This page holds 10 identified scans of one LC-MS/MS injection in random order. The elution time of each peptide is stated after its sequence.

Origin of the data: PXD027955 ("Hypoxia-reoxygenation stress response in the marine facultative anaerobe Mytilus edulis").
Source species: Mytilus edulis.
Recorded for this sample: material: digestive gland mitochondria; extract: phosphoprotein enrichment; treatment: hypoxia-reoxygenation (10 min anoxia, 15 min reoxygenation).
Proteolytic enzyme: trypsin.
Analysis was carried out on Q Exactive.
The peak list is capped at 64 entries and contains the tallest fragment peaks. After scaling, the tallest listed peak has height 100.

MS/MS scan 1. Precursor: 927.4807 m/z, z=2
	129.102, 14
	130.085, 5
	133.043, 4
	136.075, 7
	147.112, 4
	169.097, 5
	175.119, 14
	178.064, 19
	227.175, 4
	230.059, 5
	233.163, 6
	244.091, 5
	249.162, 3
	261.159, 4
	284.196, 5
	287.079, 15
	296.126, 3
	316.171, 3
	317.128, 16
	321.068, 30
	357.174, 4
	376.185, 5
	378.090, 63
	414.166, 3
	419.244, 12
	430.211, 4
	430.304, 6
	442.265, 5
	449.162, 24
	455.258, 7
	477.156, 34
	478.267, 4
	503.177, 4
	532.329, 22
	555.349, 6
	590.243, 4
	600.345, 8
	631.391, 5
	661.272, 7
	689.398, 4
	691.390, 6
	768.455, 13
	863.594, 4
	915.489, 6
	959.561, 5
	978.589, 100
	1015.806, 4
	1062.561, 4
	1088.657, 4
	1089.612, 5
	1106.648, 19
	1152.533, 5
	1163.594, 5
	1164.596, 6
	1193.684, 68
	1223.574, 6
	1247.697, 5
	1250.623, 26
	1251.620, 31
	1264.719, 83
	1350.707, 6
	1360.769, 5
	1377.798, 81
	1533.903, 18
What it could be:
1) C[Carbamidomethyl]C[Carbamidomethyl]GVLASQPLHVIMIR (99%)
What each peak is: 175.119 = y1; 419.244 = y3; 532.329 = y4; 631.391 = y5; 768.455 = y6; 978.589 = y8; 1106.648 = y9; 1193.684 = y10; 1264.719 = y11; 1377.798 = y12; 689.398 = y12^2+; 1533.903 = y14; 321.068 = b2; 378.090 = b3; 477.156 = b4; 590.243 = b5; 661.272 = b6; 1223.574 = b11; 1089.612 = y9-NH3; 1247.697 = y11-NH3; 1360.769 = y12-NH3; 133.043 = a1; 449.162 = a4; 284.196 = internal-VLA; 317.128 = internal-C[Carbamidomethyl]GV; 430.211 = internal-C[Carbamidomethyl]GVL; 691.390 = internal-PLHVIM
Retention time: 90.3 min

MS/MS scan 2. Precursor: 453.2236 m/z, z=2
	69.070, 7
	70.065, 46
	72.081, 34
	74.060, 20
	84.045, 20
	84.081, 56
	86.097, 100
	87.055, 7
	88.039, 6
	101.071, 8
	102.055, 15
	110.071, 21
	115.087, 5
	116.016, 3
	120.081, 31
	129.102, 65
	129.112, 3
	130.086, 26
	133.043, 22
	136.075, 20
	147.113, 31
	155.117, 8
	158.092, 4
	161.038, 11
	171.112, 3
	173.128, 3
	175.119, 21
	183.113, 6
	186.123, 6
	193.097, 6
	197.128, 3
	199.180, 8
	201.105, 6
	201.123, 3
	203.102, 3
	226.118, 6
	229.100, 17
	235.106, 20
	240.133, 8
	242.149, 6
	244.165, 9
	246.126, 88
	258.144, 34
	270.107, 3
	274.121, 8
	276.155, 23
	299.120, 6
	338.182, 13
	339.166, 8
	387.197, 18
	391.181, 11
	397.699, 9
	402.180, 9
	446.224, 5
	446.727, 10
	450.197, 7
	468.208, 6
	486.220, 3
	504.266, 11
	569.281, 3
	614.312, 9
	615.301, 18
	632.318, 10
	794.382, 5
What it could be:
1) C[Carbamidomethyl]IQLDEK (99%)
What each peak is: 147.113 = y1; 276.155 = y2; 391.181 = y3; 504.266 = y4; 632.318 = y5; 274.121 = b2; 402.180 = b3; 129.102 = y1-H2O; 130.086 = y1-NH3; 258.144 = y2-H2O; 614.312 = y5-H2O; 615.301 = y5-NH3; 133.043 = a1; 246.126 = a2; 486.220 = internal-QLDE; 84.045 = E-H2O immonium; 84.081 = K-NH3 immonium; 86.097 = L/I immonium; 88.039 = D immonium; 101.071 = Q immonium; 102.055 = E immonium
Retention time: 33.7 min

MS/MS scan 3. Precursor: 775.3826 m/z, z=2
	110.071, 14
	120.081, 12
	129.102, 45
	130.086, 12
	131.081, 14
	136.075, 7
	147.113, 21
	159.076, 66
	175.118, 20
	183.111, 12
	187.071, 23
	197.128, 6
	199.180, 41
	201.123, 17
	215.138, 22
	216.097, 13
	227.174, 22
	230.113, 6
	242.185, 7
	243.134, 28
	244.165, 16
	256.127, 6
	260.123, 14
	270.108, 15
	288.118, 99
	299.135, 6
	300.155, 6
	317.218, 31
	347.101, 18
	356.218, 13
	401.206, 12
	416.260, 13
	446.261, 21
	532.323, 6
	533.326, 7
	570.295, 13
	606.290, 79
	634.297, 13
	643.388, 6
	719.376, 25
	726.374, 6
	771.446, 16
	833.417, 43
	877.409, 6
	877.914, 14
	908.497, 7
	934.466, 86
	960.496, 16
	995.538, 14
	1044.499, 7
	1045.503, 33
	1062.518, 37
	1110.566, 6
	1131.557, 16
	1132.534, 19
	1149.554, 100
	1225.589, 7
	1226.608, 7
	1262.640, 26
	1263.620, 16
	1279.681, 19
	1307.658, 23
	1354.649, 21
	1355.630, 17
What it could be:
1) TGELSQTNIC[Carbamidomethyl]EGLK (99%)
What each peak is: 147.113 = y1; 317.218 = y3; 446.261 = y4; 606.290 = y5; 719.376 = y6; 833.417 = y7; 934.466 = y8; 1062.518 = y9; 1149.554 = y10; 1262.640 = y11; 159.076 = b2; 288.118 = b3; 401.206 = b4; 129.102 = y1-H2O; 130.086 = y1-NH3; 242.185 = y2-H2O; 1045.503 = y9-NH3; 1132.534 = y10-NH3; 270.108 = b3-H2O; 131.081 = a2; 260.123 = a3; 183.111 = internal-LS-H2O; 187.071 = internal-GE; 201.123 = internal-LS; 215.138 = internal-EL-CO; 216.097 = internal-SQ; 230.113 = internal-QT; 243.134 = internal-EL; 300.155 = internal-GEL; 347.101 = internal-C[Carbamidomethyl]EG
Retention time: 68.2 min

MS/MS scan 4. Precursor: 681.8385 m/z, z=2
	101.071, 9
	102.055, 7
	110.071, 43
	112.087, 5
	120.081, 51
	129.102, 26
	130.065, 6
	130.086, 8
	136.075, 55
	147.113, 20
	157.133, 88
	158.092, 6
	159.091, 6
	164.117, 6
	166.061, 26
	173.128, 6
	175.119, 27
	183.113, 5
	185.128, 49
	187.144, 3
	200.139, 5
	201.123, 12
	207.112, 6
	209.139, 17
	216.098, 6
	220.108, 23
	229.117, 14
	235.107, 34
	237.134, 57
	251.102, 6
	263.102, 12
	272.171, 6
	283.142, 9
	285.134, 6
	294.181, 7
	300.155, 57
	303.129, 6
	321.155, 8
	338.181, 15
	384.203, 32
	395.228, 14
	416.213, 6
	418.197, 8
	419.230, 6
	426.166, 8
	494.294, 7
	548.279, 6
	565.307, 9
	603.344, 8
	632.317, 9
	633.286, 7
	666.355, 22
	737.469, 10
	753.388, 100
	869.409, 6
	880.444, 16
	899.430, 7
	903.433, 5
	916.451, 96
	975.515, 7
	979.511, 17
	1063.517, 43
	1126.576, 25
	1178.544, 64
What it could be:
1) ALDFYSTNLYR (99%)
What each peak is: 175.119 = y1; 338.181 = y2; 565.307 = y4; 666.355 = y5; 753.388 = y6; 916.451 = y7; 1063.517 = y8; 1178.544 = y9; 185.128 = b2; 300.155 = b3; 158.092 = y1-NH3; 321.155 = y2-NH3; 548.279 = y4-NH3; 899.430 = y7-NH3; 157.133 = a2; 201.123 = internal-LD-CO; 216.098 = internal-TN; 229.117 = internal-LD; 235.107 = internal-DF-CO; 251.102 = internal-YS; 263.102 = internal-DF; 303.129 = internal-STN; 416.213 = internal-STNL; 426.166 = internal-DFY; 112.087 = R-NH3 immonium; 120.081 = F immonium; 136.075 = Y immonium
Retention time: 97.2 min

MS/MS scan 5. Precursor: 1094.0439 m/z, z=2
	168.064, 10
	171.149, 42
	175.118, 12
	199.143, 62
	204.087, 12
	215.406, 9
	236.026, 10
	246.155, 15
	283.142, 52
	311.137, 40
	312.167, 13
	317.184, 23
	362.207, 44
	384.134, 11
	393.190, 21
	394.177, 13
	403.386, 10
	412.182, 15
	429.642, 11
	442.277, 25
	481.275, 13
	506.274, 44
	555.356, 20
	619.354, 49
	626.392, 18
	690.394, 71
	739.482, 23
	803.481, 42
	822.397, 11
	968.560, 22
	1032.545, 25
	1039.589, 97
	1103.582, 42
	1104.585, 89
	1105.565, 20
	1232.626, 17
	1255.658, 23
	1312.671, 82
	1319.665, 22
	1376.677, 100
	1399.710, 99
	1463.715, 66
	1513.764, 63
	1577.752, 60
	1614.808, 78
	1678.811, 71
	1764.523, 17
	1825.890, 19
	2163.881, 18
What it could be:
1) VVYFTNSGSEANDLALLM[Oxidation]AR (99%)
What each peak is: 175.118 = y1; 246.155 = y2; 393.190 = y3; 506.274 = y4; 619.354 = y5; 690.394 = y6; 803.481 = y7; 1032.545 = y9; 1103.582 = y10; 1232.626 = y11; 1319.665 = y12; 1376.677 = y13; 1463.715 = y14; 1577.752 = y15; 1678.811 = y16; 199.143 = b2; 362.207 = b3; 442.277 = y4-CH4SO; 555.356 = y5-CH4SO; 626.392 = y6-CH4SO; 739.482 = y7-CH4SO; 1039.589 = y10-CH4SO; 1255.658 = y12-CH4SO; 1399.710 = y14-CH4SO; 1513.764 = y15-CH4SO; 1614.808 = y16-CH4SO; 171.149 = a2; 283.142 = internal-YF-CO; 311.137 = internal-YF; 394.177 = internal-YFT-H2O; 412.182 = internal-YFT
Retention time: 109.1 min

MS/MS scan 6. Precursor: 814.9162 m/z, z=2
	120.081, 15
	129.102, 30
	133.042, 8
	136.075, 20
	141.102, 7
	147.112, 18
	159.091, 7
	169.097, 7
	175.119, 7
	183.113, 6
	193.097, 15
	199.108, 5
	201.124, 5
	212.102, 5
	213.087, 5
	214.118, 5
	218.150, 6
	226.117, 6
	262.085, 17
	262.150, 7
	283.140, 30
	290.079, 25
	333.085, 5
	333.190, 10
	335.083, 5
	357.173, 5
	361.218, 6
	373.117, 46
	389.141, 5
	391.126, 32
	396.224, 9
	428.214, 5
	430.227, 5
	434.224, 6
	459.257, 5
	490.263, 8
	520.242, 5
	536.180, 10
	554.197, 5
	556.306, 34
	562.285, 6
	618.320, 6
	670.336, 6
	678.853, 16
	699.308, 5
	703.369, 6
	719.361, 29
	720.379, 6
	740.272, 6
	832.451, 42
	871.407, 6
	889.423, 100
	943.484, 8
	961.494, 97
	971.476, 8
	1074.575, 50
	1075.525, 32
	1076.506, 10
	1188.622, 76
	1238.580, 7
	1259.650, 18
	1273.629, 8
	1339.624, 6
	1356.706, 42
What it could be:
1) ASNPANIELTQEVSR (99%)
What each peak is: 175.119 = y1; 262.150 = y2; 361.218 = y3; 490.263 = y4; 618.320 = y5; 719.361 = y6; 832.451 = y7; 961.494 = y8; 1074.575 = y9; 1188.622 = y10; 1259.650 = y11; 1356.706 = y12; 678.853 = y12^2+; 943.484 = y8-H2O; 670.336 = y12-NH3^2+; 283.140 = internal-NPA; 357.173 = internal-NIE; 396.224 = internal-PANI; 428.214 = internal-ANIE
Retention time: 69.1 min

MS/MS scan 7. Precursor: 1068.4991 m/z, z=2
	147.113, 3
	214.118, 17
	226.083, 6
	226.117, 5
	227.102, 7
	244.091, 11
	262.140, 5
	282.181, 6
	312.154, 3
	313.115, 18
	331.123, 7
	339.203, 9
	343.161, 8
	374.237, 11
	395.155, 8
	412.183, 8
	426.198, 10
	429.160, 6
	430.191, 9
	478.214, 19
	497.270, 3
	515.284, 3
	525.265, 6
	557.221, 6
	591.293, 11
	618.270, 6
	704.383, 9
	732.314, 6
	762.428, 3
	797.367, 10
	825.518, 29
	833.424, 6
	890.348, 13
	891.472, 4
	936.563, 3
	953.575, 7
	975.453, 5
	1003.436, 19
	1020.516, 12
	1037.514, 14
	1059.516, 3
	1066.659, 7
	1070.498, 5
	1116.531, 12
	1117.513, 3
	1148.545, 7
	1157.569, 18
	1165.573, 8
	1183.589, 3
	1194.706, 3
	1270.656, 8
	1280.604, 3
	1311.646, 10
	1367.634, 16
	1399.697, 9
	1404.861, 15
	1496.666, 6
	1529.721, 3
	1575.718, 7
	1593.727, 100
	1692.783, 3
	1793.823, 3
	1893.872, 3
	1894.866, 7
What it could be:
1) VNESLPESDQGFEIISEDK (99%)
What each peak is: 147.113 = y1; 262.140 = y2; 478.214 = y4; 591.293 = y5; 704.383 = y6; 833.424 = y7; 1037.514 = y9; 1165.573 = y10; 1280.604 = y11; 1367.634 = y12; 1496.666 = y13; 1593.727 = y14; 797.367 = y14^2+; 214.118 = b2; 343.161 = b3; 430.191 = b4; 1148.545 = y10-NH3; 1575.718 = y14-H2O; 412.183 = b4-H2O; 525.265 = b5-H2O; 226.083 = internal-NE-H2O; 227.102 = internal-PE; 244.091 = internal-NE; 313.115 = internal-NES-H2O; 331.123 = internal-NES; 429.160 = internal-PESD; 557.221 = internal-PESDQ
Retention time: 100.6 min

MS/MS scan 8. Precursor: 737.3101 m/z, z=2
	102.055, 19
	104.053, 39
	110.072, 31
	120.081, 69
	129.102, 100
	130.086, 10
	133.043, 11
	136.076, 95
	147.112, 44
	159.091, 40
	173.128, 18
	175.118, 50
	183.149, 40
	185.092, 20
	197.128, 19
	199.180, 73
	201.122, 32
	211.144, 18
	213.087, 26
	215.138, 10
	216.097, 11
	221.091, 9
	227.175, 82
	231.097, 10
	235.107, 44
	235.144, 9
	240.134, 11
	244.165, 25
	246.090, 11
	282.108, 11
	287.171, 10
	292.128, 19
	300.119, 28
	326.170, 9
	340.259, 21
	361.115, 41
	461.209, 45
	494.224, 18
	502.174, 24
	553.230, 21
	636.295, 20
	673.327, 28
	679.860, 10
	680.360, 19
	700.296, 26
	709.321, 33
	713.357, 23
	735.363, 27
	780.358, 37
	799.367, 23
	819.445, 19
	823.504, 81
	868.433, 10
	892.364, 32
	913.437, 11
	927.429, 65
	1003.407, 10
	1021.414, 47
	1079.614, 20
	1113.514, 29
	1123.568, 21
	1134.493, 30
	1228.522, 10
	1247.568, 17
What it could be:
1) MNDWFASQSMEK (99%)
What each peak is: 147.112 = y1; 494.224 = y4; 709.321 = y6; 780.358 = y7; 927.429 = y8; 1113.514 = y9; 1228.522 = y10; 246.090 = b2; 361.115 = b3; 129.102 = y1-H2O; 130.086 = y1-NH3; 102.055 = E immonium; 104.053 = M immonium; 120.081 = F immonium; 159.091 = W immonium
Retention time: 87.4 min

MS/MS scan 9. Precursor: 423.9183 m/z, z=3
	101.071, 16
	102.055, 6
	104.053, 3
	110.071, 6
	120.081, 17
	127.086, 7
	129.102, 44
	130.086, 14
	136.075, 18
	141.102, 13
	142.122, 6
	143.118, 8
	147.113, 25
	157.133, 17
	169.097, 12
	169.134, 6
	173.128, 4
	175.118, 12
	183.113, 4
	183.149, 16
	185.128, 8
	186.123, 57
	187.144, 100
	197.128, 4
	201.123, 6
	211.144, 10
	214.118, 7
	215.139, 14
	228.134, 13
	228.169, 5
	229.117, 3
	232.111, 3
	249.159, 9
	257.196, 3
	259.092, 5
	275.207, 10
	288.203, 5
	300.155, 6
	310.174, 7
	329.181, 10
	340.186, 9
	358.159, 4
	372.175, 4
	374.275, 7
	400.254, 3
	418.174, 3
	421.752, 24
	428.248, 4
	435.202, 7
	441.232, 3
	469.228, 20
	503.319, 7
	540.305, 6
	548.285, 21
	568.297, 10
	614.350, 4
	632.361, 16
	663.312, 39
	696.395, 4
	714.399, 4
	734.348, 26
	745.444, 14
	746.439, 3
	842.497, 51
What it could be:
1) TLNVPLEEVKK (99%)
What each peak is: 147.113 = y1; 275.207 = y2; 374.275 = y3; 503.319 = y4; 632.361 = y5; 745.444 = y6; 842.497 = y7; 421.752 = y7^2+; 215.139 = b2; 329.181 = b3; 428.248 = b4; 129.102 = y1-H2O; 130.086 = y1-NH3; 257.196 = y2-H2O; 614.350 = y5-H2O; 197.128 = b2-H2O; 187.144 = a2; 400.254 = a4; 340.186 = internal-PLE; 358.159 = internal-EEV; 372.175 = internal-LEE; 469.228 = internal-PLEE; 568.297 = internal-PLEEV; 696.395 = internal-PLEEVK; 102.055 = E immonium
Retention time: 57.5 min

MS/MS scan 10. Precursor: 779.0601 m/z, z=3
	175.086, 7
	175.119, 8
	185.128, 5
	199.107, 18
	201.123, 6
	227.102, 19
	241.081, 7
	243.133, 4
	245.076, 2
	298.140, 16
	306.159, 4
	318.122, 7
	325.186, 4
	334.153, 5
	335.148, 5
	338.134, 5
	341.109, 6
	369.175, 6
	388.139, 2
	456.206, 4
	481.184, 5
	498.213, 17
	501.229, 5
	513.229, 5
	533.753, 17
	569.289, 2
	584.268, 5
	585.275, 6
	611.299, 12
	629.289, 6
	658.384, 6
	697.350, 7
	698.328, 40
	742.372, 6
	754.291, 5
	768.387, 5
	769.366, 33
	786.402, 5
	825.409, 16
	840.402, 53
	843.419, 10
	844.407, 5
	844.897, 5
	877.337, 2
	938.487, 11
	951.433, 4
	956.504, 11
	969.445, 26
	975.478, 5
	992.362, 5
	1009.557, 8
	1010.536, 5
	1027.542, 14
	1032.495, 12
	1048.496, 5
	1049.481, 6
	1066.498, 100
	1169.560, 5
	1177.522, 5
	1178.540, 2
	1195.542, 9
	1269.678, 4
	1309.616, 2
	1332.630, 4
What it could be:
1) AGISGDQLTLALEPEAASLYC[Carbamidomethyl]R (99%)
What each peak is: 175.119 = y1; 335.148 = y2; 498.213 = y3; 611.299 = y4; 698.328 = y5; 769.366 = y6; 840.402 = y7; 969.445 = y8; 1066.498 = y9; 533.753 = y9^2+; 1195.542 = y10; 975.478 = y17^2+; 501.229 = b6; 629.289 = b7; 742.372 = b8; 843.419 = b9; 956.504 = b10; 1027.542 = b11; 1269.678 = b13; 318.122 = y2-NH3; 481.184 = y3-NH3; 951.433 = y8-H2O; 1048.496 = y9-H2O; 1049.481 = y9-NH3; 1177.522 = y10-H2O; 825.409 = b9-H2O; 938.487 = b10-H2O; 185.128 = internal-LA; 199.107 = internal-EP-CO; 201.123 = internal-IS; 227.102 = internal-EP; 243.133 = internal-LE; 298.140 = internal-PEA; 369.175 = internal-PEAA; 456.206 = internal-PEAAS; 569.289 = internal-PEAASL
Retention time: 126.5 min